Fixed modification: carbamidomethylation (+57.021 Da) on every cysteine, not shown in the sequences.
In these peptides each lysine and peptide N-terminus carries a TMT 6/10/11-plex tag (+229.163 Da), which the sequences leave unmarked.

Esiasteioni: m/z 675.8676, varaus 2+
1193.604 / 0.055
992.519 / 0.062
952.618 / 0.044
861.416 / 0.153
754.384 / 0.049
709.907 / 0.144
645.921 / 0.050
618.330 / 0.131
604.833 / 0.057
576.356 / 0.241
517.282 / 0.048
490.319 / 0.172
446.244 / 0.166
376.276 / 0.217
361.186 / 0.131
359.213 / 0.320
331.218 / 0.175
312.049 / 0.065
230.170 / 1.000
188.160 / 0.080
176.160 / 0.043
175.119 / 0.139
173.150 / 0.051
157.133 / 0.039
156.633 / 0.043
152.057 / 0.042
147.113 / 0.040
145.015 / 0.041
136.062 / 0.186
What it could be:
1. ESATQDNK - very strong, 99%
Molecular formula: C50[13C]8H97N13[15N]2O21
Theoretical neutral mass: 1349.7193 Da
Precursor mass error: +1.0 ppm
Intensity explained: 61%
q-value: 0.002
Residues whose order the peaks leave open: Q5-D6
Matched peaks:
1193.604 / 0.055 n/a
992.519 / 0.062 y7
952.618 / 0.044 n/a
861.416 / 0.153 b6
754.384 / 0.049 n/a
709.907 / 0.144 n/a
645.921 / 0.050 n/a
618.330 / 0.131 b4
604.833 / 0.057 n/a
576.356 / 0.241 n/a
517.282 / 0.048 b3
490.319 / 0.172 y2
446.244 / 0.166 b2
376.276 / 0.217 y1
361.186 / 0.131 n/a
359.213 / 0.320 b1
331.218 / 0.175 a1
312.049 / 0.065 n/a
230.170 / 1.000 cleaved tag
188.160 / 0.080 n/a
176.160 / 0.043 n/a
175.119 / 0.139 n/a
173.150 / 0.051 n/a
157.133 / 0.039 n/a
156.633 / 0.043 n/a
152.057 / 0.042 n/a
147.113 / 0.040 n/a
145.015 / 0.041 n/a
136.062 / 0.186 n/a

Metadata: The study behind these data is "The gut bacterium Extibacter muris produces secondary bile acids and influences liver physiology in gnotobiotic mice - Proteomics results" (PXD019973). Sampled organism(s): Mus musculus. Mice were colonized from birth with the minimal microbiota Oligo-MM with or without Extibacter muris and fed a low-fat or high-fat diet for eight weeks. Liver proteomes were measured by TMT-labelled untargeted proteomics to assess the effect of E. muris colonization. Enzyme used for proteolysis: trypsin. Data acquired on Q Exactive HF.